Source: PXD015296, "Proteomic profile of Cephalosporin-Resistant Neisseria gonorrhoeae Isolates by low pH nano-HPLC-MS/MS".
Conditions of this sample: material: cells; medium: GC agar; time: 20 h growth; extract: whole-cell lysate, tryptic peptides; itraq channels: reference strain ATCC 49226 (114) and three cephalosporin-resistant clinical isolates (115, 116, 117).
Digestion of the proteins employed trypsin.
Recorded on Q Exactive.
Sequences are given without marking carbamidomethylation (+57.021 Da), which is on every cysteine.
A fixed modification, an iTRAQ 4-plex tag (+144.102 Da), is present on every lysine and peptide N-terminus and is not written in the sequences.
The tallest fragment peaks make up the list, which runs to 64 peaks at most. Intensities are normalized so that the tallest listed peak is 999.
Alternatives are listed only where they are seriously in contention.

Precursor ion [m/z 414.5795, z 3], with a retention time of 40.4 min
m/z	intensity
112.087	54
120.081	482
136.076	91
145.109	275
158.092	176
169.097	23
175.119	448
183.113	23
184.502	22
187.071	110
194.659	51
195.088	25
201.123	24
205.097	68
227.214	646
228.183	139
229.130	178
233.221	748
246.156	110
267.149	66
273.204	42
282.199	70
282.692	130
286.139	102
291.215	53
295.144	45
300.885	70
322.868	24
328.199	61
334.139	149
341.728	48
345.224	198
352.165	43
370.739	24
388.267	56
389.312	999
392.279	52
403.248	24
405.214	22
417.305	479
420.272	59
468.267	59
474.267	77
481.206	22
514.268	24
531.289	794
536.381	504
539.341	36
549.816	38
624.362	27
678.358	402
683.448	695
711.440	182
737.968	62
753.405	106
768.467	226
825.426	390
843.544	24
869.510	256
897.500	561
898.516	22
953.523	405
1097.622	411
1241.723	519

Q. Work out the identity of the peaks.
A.
175.119,y1+ +R
246.156,y2+ +A
345.224,y3+ +V
474.267,y4+ +E
531.289,y5+ +G
678.358,y6+ +F
825.426,y7+ +F
417.305,b1+ +K
282.692,b2++ +F
711.440,b3+ +F
768.467,b4+ +G
897.500,b5+ +E
158.092,y1-NH3+
229.130,y2-NH3+
328.199,y3-NH3+
514.268,y5-NH3+
389.312,a1+
536.381,a2+
683.448,a3+
869.510,a5+
1241.723,p+
187.071,int(GE)
205.097,int(FG)
267.149,int(FF-CO)
286.139,int(GEV)
295.144,int(FF)
334.139,int(FGE)
352.165,int(FFG)
481.206,int(FFGE)
112.087,imm. R-NH3
120.081,imm. F
145.109,whole tag

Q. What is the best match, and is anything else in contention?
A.
1. KFFGEVAR: 99%

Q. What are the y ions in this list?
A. y1, y2, y3, y4, y5, y6 and y7.

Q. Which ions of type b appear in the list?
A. b1, b2, b3, b4 and b5.